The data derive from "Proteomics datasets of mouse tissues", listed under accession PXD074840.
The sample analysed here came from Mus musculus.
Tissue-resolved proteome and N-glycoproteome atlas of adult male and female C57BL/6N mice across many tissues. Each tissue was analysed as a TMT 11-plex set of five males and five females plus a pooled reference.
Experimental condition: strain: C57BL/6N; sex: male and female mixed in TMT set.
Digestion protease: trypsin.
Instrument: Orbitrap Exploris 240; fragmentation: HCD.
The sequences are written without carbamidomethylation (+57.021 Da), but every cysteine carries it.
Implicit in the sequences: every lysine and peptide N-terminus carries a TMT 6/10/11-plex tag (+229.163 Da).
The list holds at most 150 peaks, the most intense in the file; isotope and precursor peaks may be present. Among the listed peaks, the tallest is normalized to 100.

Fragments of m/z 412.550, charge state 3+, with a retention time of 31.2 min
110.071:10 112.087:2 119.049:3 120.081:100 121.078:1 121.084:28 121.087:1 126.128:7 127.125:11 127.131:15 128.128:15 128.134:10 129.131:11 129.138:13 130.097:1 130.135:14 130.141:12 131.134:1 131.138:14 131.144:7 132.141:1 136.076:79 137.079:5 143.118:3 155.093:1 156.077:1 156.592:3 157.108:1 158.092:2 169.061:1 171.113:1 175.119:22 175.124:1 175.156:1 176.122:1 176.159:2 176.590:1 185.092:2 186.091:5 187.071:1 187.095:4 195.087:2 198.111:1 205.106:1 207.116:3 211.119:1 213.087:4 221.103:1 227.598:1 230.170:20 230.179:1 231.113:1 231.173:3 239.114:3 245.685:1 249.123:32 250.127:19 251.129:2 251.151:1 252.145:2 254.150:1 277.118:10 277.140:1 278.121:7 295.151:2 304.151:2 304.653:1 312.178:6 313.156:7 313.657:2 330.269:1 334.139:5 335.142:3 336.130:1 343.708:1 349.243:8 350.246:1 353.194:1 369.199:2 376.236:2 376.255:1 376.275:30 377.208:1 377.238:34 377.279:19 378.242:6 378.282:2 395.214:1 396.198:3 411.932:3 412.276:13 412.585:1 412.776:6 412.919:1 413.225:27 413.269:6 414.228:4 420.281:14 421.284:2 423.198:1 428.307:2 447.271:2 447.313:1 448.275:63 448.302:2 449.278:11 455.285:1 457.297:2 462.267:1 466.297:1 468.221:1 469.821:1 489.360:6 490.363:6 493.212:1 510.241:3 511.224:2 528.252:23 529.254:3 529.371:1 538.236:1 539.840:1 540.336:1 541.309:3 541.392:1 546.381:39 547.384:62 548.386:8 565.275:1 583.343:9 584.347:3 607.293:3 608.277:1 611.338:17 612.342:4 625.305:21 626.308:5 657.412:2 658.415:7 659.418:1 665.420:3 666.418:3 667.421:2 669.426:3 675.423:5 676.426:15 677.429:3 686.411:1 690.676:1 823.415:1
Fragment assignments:
  110.071 immonium H
  112.087 immonium R-NH3
  120.081 immonium F
  121.084 immonium F isotope
  126.128 reporter ion
  127.125 reporter ion
  127.131 reporter ion
  128.128 reporter ion
  128.134 reporter ion
  129.131 reporter ion
  129.138 reporter ion
  130.135 reporter ion
  130.141 reporter ion
  131.134 reporter ion
  131.138 reporter ion
  131.144 reporter ion
  132.141 reporter ion isotope
  136.076 immonium Y
  137.079 immonium Y isotope
  156.592 y2++
  157.108 y1-H2O
  158.092 y1-NH3
  175.119 y1
  176.122 y1 isotope
  185.092 PD-CO internal
  198.111 y3-H2O++
  207.116 y3++
  211.119 TH-CO internal
  213.087 PD internal
  221.103 TH-H2O internal
  230.170 whole tag
  231.173 whole tag isotope
  239.114 TH internal
  295.151 y2-NH3
  304.151 y5-H2O++
  304.653 y5-H2O++ isotope
  312.178 y2
  313.156 y5++
  313.657 y5++ isotope
  349.243 a1
  350.246 a1 isotope
  377.238 b1
  378.242 b1 isotope
  395.214 y3-H2O
  396.198 y3-NH3
  420.281 a2
  421.284 a2 isotope
  448.275 b2
  449.278 b2 isotope
  510.241 y4-H2O
  511.224 y4-NH3
  528.252 y4
  529.254 y4 isotope
  583.343 a3
  584.347 a3 isotope
  607.293 y5-H2O
  608.277 y5-NH3
  611.338 b3
  612.342 b3 isotope
  625.305 y5
  626.308 y5 isotope
  823.415 b5
Peptide call: FAYPDTHR, 99%
Modifications: only the fixed ones; Chemical formula: C54[13C]4H83N14[15N]O15; Share of listed intensity explained: 61%; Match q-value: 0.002; Observed mass: 1234.628 Da; Order not shown by the fragments: none